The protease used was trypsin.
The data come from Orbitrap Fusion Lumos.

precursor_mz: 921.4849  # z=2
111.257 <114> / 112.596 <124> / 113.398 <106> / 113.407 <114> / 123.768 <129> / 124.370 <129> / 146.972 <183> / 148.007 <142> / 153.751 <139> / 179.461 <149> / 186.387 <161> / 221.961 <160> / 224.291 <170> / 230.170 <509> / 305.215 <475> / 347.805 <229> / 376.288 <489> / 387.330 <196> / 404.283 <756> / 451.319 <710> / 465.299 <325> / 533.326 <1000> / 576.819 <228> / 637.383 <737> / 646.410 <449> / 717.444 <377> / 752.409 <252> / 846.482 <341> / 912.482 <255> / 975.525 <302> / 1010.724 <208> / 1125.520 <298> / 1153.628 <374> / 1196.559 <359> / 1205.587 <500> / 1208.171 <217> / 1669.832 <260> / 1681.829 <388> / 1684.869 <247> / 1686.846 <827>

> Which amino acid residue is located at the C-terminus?
Lysine, written K.

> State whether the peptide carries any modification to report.
Yes, the peptide is modified: a TMTpro tag on the N-terminus and a TMTpro tag on K11.

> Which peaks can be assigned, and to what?
451.319 y1
637.383 y3
752.409 y4
1125.520 y7
1196.559 y8
404.283 b1
533.326 b2
646.410 b3
717.444 b4
846.482 b5
975.525 b6
1205.587 b8
376.288 a1
912.482 precursor-H2O++
305.215 cleaved tag

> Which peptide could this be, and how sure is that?
[TMTpro]-VELAEEDDGEK[TMTpro]
Est. probability: 99%
Could also be: nothing close

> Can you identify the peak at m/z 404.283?
m/z 404.283 = b1; the first residue (V), charge 1+.

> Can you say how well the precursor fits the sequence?
m/z calculated: 921.4848. Resulting error: +0.1 ppm.

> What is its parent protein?
Serine/threonine-protein kinase WNK4 (Wnk4, Q80UE6), residues 437 to 447 (other genes whose proteins hold it: 1).